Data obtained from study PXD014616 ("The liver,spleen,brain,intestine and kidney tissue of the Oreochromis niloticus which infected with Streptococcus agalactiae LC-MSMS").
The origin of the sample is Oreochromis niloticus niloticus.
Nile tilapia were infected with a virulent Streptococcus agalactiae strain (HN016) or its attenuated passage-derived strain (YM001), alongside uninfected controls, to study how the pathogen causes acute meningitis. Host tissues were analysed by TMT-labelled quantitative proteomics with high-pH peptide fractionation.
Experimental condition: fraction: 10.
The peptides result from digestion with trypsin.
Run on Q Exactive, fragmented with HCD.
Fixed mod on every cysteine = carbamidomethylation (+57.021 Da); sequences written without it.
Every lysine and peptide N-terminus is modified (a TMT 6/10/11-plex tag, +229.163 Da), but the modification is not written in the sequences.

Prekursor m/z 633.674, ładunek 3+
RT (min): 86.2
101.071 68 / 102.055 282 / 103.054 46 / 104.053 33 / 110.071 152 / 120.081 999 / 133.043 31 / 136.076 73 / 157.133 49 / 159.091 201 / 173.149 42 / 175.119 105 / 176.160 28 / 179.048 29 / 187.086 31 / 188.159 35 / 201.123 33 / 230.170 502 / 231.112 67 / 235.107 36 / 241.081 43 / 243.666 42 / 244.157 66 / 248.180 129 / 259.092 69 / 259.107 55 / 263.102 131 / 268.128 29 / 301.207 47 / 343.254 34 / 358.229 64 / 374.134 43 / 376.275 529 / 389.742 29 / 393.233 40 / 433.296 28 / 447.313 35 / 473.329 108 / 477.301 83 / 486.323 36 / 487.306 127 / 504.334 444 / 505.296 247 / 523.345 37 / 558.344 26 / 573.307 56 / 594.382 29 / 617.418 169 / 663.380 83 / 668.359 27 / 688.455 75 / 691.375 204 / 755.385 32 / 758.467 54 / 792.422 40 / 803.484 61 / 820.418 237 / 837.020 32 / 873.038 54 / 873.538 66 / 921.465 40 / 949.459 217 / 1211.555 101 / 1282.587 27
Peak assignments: y1 +K = 376.275, y2 +Q = 504.334, y3 +L = 617.418, y4 +A = 688.455, y5 +D = 803.484, b1 +A = 301.207, b2 +G = 358.229, b3 +F = 505.296, b4 +W = 691.375, b5 +E = 820.418, b6 +E = 949.459, b8 +FD = 1211.555, b9 +A = 1282.587, y2-H2O = 486.323, y2-NH3 = 487.306, y2-NH3 2+ = 244.157, a3 = 477.301, a4 = 663.380, a5 = 792.422, a6 = 921.465, FD-CO internal = 235.107, EE-H2O internal = 241.081, EE internal = 259.092, FD internal = 263.102, immonium Q = 101.071, immonium E = 102.055, immonium F = 120.081, immonium W = 159.091, intact tag = 230.170
Matches: {"AGFWEEFDALQK": "99%"}
Elemental formula: C84[13C]8H133N17[15N]2O24
Theoretical neutral mass: 1897.9980 Da
Explained intensity: 75%
Backbone bonds with an ion: 11 of 11
Protein's organism: Oreochromis niloticus
Precursor neutral mass: 1898.000 Da
Residues whose order the peaks leave open: none